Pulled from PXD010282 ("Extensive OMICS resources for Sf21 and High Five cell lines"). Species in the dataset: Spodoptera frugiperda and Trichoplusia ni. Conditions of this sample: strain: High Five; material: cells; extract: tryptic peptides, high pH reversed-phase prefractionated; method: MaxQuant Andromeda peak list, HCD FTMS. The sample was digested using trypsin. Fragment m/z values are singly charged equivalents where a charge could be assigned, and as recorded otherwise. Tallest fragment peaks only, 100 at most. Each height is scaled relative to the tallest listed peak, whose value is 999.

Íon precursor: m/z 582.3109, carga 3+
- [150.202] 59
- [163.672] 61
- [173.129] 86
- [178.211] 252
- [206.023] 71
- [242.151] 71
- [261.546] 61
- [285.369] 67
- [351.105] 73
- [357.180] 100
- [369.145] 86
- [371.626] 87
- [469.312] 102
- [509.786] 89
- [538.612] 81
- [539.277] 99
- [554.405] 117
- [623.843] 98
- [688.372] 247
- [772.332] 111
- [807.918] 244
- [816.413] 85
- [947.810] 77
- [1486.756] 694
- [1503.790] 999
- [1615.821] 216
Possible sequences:
#1 IQQEVEIKDTETRR (fairly high)
Chemical formula: C72H125N23O27
Theoretical neutral mass: 1743.9115 Da
Precursor mass error: -0.4 ppm
Explained intensity: 61%
Observed mass: 1743.911 Da
Residues the ladder does not order: V5-E6, I7-R14
Fragment ions:
y(12) 1503.790
y(12)-NH3 1486.756
y(11) 2+ 688.372
y(13)-NH3 2+ 807.918
int QEV 357.180
y(10) 2+ 623.843
y(8) 2+ 509.786
y(13) 2+ 816.413
b(2) 242.151